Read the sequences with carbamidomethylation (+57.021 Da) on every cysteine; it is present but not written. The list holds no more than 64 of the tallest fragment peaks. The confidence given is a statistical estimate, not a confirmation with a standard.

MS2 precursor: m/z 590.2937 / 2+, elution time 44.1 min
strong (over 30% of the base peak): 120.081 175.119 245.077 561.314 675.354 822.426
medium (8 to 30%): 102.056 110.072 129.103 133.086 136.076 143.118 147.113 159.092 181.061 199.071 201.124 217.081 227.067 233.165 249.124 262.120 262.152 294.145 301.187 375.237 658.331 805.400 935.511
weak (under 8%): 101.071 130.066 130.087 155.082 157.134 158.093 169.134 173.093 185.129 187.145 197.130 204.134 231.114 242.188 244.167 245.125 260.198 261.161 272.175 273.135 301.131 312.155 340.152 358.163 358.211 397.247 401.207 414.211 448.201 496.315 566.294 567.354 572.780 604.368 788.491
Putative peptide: EDLFNWLSR, 0.99
Modifications: none
Chemical formula: C54H78N14O16
Calculated monoisotopic mass: 1178.5720 Da
Share of listed intensity explained: 71%
Protein match: PilY1 beta-propeller domain-containing protein (A1356_13980, A0AA91I4Z6)
Residues: 349-357
Residues the ladder does not order: E1-D2
Peak assignments: a1 (102.056), F immonium (120.081), y1-17 (158.093), W immonium (159.092), y1 (175.119), int. LS (201.124), a2 (217.081), b2-18 (227.067), int. LF-28 (233.165), b2 (245.077), y2-17 (245.125), int. LF (261.161), int. FN (262.120), y2 (262.152), int. NW-28 (273.135), int. NW (301.131), b3-18 (340.152), b3 (358.163), y3-17 (358.211), y3 (375.237), int. NWL (414.211), int. FNW (448.201), y4 (561.314), y5-17 (658.331), y5 (675.354), y6-17 (805.400), y6 (822.426), y7 (935.511)

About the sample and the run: Species of origin: Methylomonas sp. The sample: strain: DH-1; material: cells; medium: nitrate mineral salts medium with 20% methane. Peptides were produced with trypsin as the protease. The spectra come from Q Exactive Plus, and fragmentation was by HCD.